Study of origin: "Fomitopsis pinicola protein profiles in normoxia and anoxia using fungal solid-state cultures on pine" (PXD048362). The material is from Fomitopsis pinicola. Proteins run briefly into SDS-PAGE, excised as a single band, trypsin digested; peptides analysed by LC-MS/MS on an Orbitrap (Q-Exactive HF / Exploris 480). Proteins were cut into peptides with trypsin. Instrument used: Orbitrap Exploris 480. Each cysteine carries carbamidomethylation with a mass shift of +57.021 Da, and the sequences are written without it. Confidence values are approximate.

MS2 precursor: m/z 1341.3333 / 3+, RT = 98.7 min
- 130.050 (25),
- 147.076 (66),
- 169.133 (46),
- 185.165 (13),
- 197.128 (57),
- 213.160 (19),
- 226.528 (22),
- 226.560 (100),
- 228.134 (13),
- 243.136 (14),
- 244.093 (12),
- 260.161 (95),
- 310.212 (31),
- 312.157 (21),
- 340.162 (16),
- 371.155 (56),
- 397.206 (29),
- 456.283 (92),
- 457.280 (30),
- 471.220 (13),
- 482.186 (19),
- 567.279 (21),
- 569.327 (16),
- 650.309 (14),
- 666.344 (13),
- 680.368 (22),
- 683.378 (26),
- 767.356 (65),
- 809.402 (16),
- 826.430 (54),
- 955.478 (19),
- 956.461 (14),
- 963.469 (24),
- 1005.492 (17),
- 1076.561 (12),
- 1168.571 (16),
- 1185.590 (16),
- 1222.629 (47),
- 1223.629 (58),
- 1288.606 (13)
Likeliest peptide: LVLNENPQNYFAEIEQAAFSPSHTVPGIEPSADPVLQ
Match confidence: 0.90
Modified residues: none; Elemental formula: C181H273N45O59; Calculated mass: 4020.9745 Da; Matched intensity: 74%; Bonds covered: 10 of 36; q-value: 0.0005; Source protein: Catalase (FOMPIDRAFT_1147363, S8E811); Location: 304-340; Observed mass: 4020.978 Da; Cleavage: one end was not made by the enzyme; Order not shown by the fragments: L1-V2, L3-E5, P7-Y10, F11-V25, P26-I28, P30-D33, P34-V35
Peak labels: 130.05 -> y1-NH3+; 147.08 -> y1+; 169.13 -> internal VP-CO; 185.17 -> a2+; 197.13 -> internal VP; 213.16 -> b2+; 228.13 -> internal LN; 243.14 -> y2-NH3+; 244.09 -> internal NE; 260.16 -> y2+; 310.21 -> internal PVL; 312.16 -> internal DPV; 340.16 -> internal NPQ; 371.16 -> internal PSAD; 397.21 -> internal PGIE; 456.28 -> y4+; 471.22 -> internal LNEN; 567.28 -> internal PSADPV; 569.33 -> b5+; 666.34 -> b6-NH3+; 683.38 -> b6+; 809.40 -> y8-NH3+; 826.43 -> y8+; 955.48 -> y9+; 1005.49 -> b9-NH3+; 1168.57 -> b10-NH3+; 1185.59 -> b10+; 1222.63 -> y12+; 1223.63 -> y12+ M+1